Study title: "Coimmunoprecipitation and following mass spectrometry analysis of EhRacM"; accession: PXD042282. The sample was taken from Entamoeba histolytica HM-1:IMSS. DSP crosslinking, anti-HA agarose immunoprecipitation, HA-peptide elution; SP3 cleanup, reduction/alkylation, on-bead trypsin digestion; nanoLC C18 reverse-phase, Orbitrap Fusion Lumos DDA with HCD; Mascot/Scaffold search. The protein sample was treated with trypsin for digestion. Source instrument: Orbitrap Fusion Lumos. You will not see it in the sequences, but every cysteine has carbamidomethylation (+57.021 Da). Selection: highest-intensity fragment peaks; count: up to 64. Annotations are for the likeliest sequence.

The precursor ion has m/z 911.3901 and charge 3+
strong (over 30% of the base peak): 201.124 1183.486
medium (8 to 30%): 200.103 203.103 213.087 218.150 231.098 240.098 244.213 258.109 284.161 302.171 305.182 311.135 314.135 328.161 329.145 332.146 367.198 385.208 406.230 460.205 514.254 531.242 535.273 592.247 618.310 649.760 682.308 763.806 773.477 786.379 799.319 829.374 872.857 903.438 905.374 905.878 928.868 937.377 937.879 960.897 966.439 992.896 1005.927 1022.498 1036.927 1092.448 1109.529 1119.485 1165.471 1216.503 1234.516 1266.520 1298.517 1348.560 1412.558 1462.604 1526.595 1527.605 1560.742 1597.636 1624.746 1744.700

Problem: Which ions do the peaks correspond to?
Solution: 218.150 is y2 | 305.182 is y3 | 406.230 is y4 | 535.273 is y5 | 682.308 is y6 | 829.374 is y7 | 966.439 is y8 | 1183.486 is y10 | 592.247 is y10^2+ | 1298.517 is y11 | 649.760 is y11^2+ | 1412.558 is y12 | 1526.595 is y13 | 763.806 is y13^2+ | 1597.636 is y14 | 799.319 is y14^2+ | 1744.700 is y15 | 872.857 is y15^2+ | 937.377 is y16^2+ | 1036.927 is y18^2+ | 1165.471 is y20^2+ | 1266.520 is y22^2+ | 201.124 is b2 | 302.171 is b3 | 618.310 is y6-CH4SO | 1119.485 is y10-CH4SO | 1234.516 is y11-CH4SO | 1348.560 is y12-CH4SO | 1462.604 is y13-CH4SO | 905.374 is y16-CH4SO^2+ | 928.868 is y16-NH3^2+ | 992.896 is y17-NH3^2+ | 1092.448 is y19-NH3^2+ | 284.161 is b3-H2O | 385.208 is b4-H2O | 514.254 is b5-H2O | 200.103 is int QA | 203.103 is int TT | 213.087 is int TE-H2O | 231.098 is int TE | 240.098 is int EQ-H2O | 258.109 is int EQ | 311.135 is int EQA-H2O | 314.135 is int TTE-H2O | 328.161 is int QAQ | 329.145 is int EQA | 332.146 is int TTE | 460.205 is int TTEQ | 905.878 is y16-CH4SO^2+ isotope | 937.879 is y16^2+ isotope | 1527.605 is y13 isotope

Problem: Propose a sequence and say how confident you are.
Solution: TVTTEQAQEFANNN(deam)GCHFM(ox)ETSAK
Certainty: 99%

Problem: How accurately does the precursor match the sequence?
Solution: Theoretical m/z 911.3903; mass error -0.2 ppm.